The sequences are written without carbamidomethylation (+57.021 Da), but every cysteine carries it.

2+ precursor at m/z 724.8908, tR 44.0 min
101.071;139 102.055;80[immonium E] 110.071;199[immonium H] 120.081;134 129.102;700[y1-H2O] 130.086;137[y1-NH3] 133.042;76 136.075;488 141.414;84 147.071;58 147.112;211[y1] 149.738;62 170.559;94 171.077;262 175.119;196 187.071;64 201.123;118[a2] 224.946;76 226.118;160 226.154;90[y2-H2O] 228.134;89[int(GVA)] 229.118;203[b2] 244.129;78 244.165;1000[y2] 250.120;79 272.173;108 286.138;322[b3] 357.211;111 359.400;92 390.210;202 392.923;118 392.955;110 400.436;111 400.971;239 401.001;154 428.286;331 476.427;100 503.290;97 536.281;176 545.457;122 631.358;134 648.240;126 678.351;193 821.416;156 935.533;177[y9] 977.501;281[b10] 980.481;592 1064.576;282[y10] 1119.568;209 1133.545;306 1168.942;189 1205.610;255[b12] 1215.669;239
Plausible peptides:
  VEGVEGVAHVIDPK [near certain]
Modifications: none; Elemental formula: C64H105N17O21; Mass error: -0.0 ppm; Matched intensity: 40%; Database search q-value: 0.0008; Neutral mass: 1447.767 Da; Stretches of unproven order: V1-E2, G6-V10, I11-D12

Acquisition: Origin (species): Schistosoma mansoni. Recorded for this sample: material: esophageal fragment of adult worm; time: adult, 45 days after mouse infection. Enzyme: trypsin. The experiment used Q Exactive HF as its mass spectrometer.